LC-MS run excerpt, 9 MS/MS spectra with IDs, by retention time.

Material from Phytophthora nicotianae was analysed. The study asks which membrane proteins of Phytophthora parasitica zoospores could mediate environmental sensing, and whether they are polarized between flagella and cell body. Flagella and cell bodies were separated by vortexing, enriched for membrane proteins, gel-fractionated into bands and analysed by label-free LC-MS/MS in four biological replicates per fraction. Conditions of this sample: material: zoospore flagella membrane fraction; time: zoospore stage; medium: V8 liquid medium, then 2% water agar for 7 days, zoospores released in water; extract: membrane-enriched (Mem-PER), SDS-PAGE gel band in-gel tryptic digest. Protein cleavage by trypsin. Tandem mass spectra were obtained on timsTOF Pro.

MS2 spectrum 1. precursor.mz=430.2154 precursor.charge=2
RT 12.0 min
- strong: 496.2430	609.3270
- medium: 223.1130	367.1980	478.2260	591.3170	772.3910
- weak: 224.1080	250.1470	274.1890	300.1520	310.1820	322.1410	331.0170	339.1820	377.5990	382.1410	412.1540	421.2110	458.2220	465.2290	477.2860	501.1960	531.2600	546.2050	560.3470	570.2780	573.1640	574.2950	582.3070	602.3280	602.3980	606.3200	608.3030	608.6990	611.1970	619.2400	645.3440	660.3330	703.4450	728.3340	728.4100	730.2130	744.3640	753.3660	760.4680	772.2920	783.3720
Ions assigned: 367.20: y3, 421.21: precursor-H2O^2+, 496.24: y4, 591.32: y5-H2O, 609.33: y5, 772.39: y6
Candidates, best first: {"SYIEGYK": 0.99}
Order not fixed by the main ion series: G5-K7

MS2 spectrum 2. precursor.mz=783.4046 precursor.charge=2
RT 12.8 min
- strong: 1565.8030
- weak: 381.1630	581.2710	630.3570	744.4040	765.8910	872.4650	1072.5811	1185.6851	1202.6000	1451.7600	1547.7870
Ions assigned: 581.27: b6, 630.36: y7, 744.40: y8, 872.47: y9, 1072.58: y11, 1451.76: y14, 1565.80: precursor
Candidates, best first: {"GGHELSLQNGNAGAIK": 0.90}
Order not fixed by the main ion series: H3-L5, G10-K16

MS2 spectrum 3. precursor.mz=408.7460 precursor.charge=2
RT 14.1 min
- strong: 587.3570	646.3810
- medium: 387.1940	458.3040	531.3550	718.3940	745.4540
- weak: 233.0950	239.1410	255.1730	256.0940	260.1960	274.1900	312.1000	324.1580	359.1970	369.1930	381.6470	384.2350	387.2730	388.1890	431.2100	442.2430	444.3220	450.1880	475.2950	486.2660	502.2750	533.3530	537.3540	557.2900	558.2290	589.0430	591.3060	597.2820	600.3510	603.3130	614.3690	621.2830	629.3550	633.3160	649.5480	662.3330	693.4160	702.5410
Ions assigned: 260.20: y2, 444.32: y4, 531.36: y5, 557.29: b6, 629.36: y6-NH3, 646.38: y6, 745.45: y7
Candidates, best first: {"AVDSALIK": 0.98}
Order not fixed by the main ion series: A5-L6, I7-K8

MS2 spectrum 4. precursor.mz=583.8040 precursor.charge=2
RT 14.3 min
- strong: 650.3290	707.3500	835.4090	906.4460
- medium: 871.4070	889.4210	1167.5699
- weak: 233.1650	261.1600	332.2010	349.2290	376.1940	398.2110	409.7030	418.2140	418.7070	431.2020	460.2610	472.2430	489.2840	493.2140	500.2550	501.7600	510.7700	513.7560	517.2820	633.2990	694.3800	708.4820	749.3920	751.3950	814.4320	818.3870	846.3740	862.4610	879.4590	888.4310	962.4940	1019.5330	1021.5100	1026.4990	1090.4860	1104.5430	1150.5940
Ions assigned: 233.17: a2, 261.16: b2, 332.20: b3, 409.70: y7-NH3^2+, 418.21: y7^2+, 460.26: b4, 489.28: a5, 500.26: b5-NH3, 501.76: y9-NH3^2+, 517.28: b5, 633.30: y5-NH3, 650.33: y5, 707.35: y6, 818.39: y7-NH3, 835.41: y7, 888.43: b8-NH3, 889.42: y8-NH3, 906.45: y8, 1019.53: y9
Candidates, best first: {"FIAQGPYQSR": 0.99}
Order not fixed by the main ion series: P6-R10

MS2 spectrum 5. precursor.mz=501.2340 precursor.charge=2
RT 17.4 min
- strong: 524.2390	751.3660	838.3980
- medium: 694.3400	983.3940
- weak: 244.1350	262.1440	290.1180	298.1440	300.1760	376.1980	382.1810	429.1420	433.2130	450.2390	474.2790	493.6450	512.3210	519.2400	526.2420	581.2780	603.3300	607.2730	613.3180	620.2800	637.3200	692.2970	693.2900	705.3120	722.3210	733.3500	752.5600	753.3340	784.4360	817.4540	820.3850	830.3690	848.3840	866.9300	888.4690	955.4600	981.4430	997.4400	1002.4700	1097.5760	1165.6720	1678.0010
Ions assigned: 262.14: y2, 290.12: b3-H2O, 433.21: GIFD internal, 524.24: y4, 637.32: y5, 694.34: y6, 722.32: b7-H2O, 733.35: y7-H2O, 751.37: y7, 820.39: y8-H2O, 838.40: y8
Candidates, best first: {"YSGGIFDDK": 0.99}
Order not fixed by the main ion series: F6-D7, D8-K9

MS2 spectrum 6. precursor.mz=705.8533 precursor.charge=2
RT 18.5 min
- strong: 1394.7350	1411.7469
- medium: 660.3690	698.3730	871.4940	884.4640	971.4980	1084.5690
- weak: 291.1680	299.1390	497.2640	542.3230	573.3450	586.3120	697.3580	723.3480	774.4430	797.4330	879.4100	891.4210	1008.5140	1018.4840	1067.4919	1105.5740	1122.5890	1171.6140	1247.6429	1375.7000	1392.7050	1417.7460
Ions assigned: 299.14: a2, 573.35: y5, 660.37: y6, 797.43: y7, 884.46: y8, 971.50: y9, 1084.57: y10, 1247.64: y11
Candidates, best first: {"YYLSSHSVELGR": 0.99}
Order not fixed by the main ion series: V8-R12

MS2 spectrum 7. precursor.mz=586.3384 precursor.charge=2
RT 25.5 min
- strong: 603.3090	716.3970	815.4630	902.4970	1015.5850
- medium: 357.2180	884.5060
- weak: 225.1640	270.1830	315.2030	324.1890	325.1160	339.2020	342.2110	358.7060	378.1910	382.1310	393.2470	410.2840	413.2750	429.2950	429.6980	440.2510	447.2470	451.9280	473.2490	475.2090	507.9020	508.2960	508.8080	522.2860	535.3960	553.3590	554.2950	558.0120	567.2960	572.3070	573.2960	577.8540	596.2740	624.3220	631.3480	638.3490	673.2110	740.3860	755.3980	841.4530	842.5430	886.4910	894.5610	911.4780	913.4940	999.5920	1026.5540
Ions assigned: 270.18: b3, 339.20: b4-H2O, 357.22: b4, 358.71: y7^2+, 508.30: y10^2+, 603.31: y6, 716.40: y7, 815.46: y8, 884.51: y9-H2O, 902.50: y9, 911.48: b10-NH3, 1015.59: y10
Candidates, best first: {"GVISVLSNASPK": 0.90}
Order not fixed by the main ion series: G1-V2, S7-K12

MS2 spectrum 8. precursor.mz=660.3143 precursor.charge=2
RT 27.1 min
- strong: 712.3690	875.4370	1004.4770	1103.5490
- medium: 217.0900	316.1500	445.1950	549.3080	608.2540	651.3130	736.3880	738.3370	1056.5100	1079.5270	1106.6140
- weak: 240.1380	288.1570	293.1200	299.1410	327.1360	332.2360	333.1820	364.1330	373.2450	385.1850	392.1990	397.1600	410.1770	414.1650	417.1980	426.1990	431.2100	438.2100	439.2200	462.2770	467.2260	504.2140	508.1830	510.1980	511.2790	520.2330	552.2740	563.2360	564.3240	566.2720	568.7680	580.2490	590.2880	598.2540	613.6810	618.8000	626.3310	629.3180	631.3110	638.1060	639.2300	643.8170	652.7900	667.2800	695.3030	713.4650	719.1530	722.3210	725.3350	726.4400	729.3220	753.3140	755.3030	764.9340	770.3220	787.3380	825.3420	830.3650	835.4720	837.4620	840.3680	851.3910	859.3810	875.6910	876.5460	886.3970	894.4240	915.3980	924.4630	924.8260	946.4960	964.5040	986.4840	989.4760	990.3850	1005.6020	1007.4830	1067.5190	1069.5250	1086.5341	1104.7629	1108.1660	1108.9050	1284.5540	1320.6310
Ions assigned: 288.16: a3, 299.14: YY-CO internal, 316.15: b3, 327.14: YY internal, 414.17: YYS internal, 417.20: a4, 445.20: b4, 462.28: y4, 549.31: y5, 552.27: y9^2+, 608.25: b5, 651.31: precursor-H2O^2+, 712.37: y6, 753.31: b6-H2O, 875.44: y7, 986.48: y8-H2O, 1004.48: y8, 1086.53: y9-NH3, 1103.55: y9
Candidates, best first: {"SEVEYYSMLAK": 0.99}
Order not fixed by the main ion series: S1-E2, M8-K11

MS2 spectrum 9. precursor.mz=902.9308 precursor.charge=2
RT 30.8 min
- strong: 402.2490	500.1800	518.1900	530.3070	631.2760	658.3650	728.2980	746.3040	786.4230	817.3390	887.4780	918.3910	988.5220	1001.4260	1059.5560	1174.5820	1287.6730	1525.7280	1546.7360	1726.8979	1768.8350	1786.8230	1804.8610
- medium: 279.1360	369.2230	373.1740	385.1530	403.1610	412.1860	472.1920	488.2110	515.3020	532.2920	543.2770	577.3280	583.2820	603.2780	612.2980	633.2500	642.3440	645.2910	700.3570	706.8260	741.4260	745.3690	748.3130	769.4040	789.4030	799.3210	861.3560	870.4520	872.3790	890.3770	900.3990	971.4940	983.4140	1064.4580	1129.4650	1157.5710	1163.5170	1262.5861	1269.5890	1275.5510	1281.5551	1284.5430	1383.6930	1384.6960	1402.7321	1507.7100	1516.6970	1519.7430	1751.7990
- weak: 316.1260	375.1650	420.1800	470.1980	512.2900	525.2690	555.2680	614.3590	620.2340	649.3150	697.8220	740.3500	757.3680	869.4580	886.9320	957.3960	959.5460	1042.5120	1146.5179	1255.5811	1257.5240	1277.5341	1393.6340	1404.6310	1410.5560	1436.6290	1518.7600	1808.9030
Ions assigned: 369.22: y3, 373.17: b4, 412.19: b5-H2O, 525.27: b6-H2O, 532.29: y4, 543.28: b6, 642.34: b7, 741.43: b8, 789.40: y6, 1064.46: y8, 1163.52: y9, 1255.58: b12-H2O, 1262.59: y10, 1436.63: b13, 1519.74: y13, 1804.86: precursor
Candidates, best first: {"DGLSGIVVC(+57.02)DQEYPPR": 0.90}
Order not fixed by the main ion series: D1-L3, G5-I6, C9-D10, Q11-E12, P14-R16